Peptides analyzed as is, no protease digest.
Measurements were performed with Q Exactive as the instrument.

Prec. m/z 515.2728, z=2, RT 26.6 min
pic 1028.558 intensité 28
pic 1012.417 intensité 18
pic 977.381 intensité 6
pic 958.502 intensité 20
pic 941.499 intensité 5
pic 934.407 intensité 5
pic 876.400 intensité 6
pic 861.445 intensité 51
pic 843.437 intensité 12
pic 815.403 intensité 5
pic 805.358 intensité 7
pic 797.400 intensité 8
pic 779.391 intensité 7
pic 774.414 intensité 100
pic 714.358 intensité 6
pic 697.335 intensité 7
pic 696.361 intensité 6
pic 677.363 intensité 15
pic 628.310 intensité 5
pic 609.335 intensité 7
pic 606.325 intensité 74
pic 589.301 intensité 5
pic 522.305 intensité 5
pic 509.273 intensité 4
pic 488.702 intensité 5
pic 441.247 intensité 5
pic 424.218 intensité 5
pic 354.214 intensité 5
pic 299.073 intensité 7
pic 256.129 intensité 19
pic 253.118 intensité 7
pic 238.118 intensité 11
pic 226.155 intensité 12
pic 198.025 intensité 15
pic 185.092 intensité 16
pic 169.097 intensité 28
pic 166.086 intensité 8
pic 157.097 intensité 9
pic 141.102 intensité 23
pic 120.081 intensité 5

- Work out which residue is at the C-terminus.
  Phenylalanine [F].

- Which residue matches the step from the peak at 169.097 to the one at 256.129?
  Taking the difference yields 87.032, in agreement with serine (S), residue mass 87.032.

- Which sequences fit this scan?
  APSPAPKQSF (confident)

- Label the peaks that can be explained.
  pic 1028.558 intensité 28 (unknown)
pic 1012.417 intensité 18 (unknown)
pic 977.381 intensité 6 (unknown)
pic 958.502 intensité 20 (y9)
pic 941.499 intensité 5 (unknown)
pic 934.407 intensité 5 (unknown)
pic 876.400 intensité 6 (unknown)
pic 861.445 intensité 51 (y8)
pic 843.437 intensité 12 (y8-H2O)
pic 815.403 intensité 5 (unknown)
pic 805.358 intensité 7 (unknown)
pic 797.400 intensité 8 (unknown)
pic 779.391 intensité 7 (unknown)
pic 774.414 intensité 100 (y7)
pic 714.358 intensité 6 (unknown)
pic 697.335 intensité 7 (unknown)
pic 696.361 intensité 6 (unknown)
pic 677.363 intensité 15 (y6)
pic 628.310 intensité 5 (unknown)
pic 609.335 intensité 7 (internal PAPKQS)
pic 606.325 intensité 74 (y5)
pic 589.301 intensité 5 (y5-NH3)
pic 522.305 intensité 5 (internal PAPKQ)
pic 509.273 intensité 4 (y4)
pic 488.702 intensité 5 (unknown)
pic 441.247 intensité 5 (internal PKQS)
pic 424.218 intensité 5 (b5)
pic 354.214 intensité 5 (internal PKQ)
pic 299.073 intensité 7 (unknown)
pic 256.129 intensité 19 (b3)
pic 253.118 intensité 7 (y2)
pic 238.118 intensité 11 (b3-H2O)
pic 226.155 intensité 12 (internal PK)
pic 198.025 intensité 15 (unknown)
pic 185.092 intensité 16 (internal PS)
pic 169.097 intensité 28 (b2)
pic 166.086 intensité 8 (y1)
pic 157.097 intensité 9 (internal PS-CO)
pic 141.102 intensité 23 (a2)
pic 120.081 intensité 5 (immonium F)

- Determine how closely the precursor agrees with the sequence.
  The m/z should be 515.2718 in theory, so the error is +1.9 ppm.

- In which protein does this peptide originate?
  Nuclear envelope pore membrane protein POM 121 (POM121, Q96HA1), residues 695 to 704; it is shared, with other genes numbering 2.

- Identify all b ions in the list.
  b2, b3 and b5.